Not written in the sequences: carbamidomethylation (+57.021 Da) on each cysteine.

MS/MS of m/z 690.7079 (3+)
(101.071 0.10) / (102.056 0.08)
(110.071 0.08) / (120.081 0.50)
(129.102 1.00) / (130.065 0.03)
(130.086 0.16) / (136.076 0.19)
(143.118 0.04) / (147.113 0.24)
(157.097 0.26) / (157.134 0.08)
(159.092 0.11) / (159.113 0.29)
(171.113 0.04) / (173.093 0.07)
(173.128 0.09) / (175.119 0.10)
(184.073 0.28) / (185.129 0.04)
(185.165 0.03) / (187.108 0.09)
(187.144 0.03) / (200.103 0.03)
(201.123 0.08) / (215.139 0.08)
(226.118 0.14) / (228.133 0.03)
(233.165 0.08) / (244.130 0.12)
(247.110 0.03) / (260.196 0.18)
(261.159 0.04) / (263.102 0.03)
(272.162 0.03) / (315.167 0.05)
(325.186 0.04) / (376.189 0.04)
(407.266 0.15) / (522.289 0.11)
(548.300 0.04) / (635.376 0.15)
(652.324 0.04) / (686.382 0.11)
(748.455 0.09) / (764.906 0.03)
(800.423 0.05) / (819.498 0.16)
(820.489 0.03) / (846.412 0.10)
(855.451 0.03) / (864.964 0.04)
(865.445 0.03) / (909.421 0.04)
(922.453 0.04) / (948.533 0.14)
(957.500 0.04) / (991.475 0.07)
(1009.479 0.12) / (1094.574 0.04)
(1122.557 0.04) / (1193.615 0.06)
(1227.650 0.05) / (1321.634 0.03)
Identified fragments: -
Putative peptide: unknown
Observed mass: 2069.102 Da

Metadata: Derived from Neurospora crassa. Recorded for this sample: strain: FGSC 2489; genotype: wild type; medium: Vogel's salts, pre-grown on 2% sucrose; treatment: glucomannodextrins; dose: 2 mM; time: 2 minute. Digested with trypsin. Tandem mass spectra were obtained on Q Exactive.